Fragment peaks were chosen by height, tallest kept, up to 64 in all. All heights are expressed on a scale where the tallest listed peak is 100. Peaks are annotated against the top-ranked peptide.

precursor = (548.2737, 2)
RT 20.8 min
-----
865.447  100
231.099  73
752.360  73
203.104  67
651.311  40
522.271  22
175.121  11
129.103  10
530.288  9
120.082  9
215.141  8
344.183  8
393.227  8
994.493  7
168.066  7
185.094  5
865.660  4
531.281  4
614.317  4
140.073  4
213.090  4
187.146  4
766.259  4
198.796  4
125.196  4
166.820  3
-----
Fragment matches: 175.121 y(1); 393.227 y(3); 522.271 y(4); 651.311 y(5); 752.360 y(6); 865.447 y(7); 994.493 y(8); 231.099 b(2); 344.183 b(3); 213.090 b(2)-H2O; 203.104 a(2); 187.146 LT-CO internal; 215.141 LT internal; 120.082 imm. F
Interpretation: TELTEEAFR
Conf.: 99%
Molecular formula: C47H74N12O18
Theoretical neutral mass: 1094.5244 Da
Explained intensity: 87%
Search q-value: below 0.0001
Protein match: Glucose-6-phosphate 1-dehydrogenase (zwf, A0A4P6HU13)
Measured neutral mass: 1094.533 Da

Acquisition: Conditions of this sample: material: cells; genotype: wild type; treatment: electron donor: ethanol; dose: 20 mM; medium: sulfate basal medium with cobalt and vitamin B12; time: mid-exponential phase. Protein digestion was performed with trypsin. The instrument was Orbitrap Exploris 480, and the fragmentation method was HCD.